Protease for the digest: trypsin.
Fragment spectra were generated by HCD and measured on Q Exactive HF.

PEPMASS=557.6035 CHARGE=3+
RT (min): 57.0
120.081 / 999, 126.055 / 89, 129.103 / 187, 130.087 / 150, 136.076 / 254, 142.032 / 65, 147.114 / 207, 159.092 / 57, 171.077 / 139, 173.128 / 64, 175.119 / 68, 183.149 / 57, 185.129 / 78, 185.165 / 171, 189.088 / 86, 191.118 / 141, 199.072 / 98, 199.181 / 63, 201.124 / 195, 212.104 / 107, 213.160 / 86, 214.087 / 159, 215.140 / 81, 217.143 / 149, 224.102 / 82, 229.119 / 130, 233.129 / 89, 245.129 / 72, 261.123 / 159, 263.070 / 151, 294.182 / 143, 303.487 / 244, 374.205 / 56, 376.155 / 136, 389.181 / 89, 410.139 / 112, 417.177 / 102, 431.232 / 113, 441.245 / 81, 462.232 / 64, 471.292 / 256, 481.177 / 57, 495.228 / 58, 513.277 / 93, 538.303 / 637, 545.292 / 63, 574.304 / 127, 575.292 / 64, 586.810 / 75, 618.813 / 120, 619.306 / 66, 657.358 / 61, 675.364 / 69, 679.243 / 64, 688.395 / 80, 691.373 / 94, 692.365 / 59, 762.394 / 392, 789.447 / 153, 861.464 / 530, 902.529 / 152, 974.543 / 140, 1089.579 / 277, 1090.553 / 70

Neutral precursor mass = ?
1669.789 Da [(m/z − 1.00728) × 3].

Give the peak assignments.
147.114: y1 | 294.182: y2 | 441.245: y3 | 538.303: y4 | 675.364: y5 | 762.394: y6 | 861.464: y7 | 431.232: y7++ | 974.543: y8 | 1089.579: y9 | 545.292: y9++ | 618.813: y10++ | 129.103: y1-H2O | 130.087: y1-NH3 | 586.810: y10-CH4SO++ | 199.072: b2-H2O | 417.177: b4-H2O | 679.243: b6-H2O | 189.088: a2 | 185.165: int. IV-CO | 201.124: int. DI-CO | 213.160: int. IV | 229.119: int. DI | 245.129: int. PF | 263.070: int. M[+15.9949]D | 376.155: int. M[+15.9949]DI | 410.139: int. FM[+15.9949]D | 481.177: int. AFM[+15.9949]D | 120.081: F immonium

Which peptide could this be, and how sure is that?
ESAFM[+15.9949]DIVSHPFFK 99%

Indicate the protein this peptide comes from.
Atypical protein kinase C (aPKC, A1Z9X0), residues 520 to 533.

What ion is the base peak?
The identity of the m/z 120.081 peak is F immonium: the immonium ion of phenylalanine.